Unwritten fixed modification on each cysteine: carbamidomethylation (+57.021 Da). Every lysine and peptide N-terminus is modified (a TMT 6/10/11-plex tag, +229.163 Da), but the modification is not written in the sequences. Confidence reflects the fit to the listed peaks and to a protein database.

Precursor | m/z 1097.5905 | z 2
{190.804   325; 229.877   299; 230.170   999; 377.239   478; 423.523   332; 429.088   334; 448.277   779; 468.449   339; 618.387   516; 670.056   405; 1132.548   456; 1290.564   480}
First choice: FALGIFAINEAVESGDVGR
Reliability: tentative, 60%
Lower-ranked matches: none
Observed mass: 2193.166 Da
Peak identities:
230.170,whole tag
377.239,b1
448.277,b2
618.387,b4

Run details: The specimen is from Rattus norvegicus. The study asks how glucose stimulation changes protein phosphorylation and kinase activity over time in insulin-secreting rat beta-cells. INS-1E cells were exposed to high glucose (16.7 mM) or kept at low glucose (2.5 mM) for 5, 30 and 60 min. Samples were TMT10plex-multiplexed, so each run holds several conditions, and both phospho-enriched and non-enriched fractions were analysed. Conditions of this sample: strain: INS-1E; material: cell lysate; medium: Krebs-Ringer bicarbonate HEPES buffer; multiplexed conditions: high glucose 16.7 mM and low glucose 2.5 mM at 5, 30 and 60 min. Cleavage enzyme: trypsin. Run on LTQ Orbitrap Elite.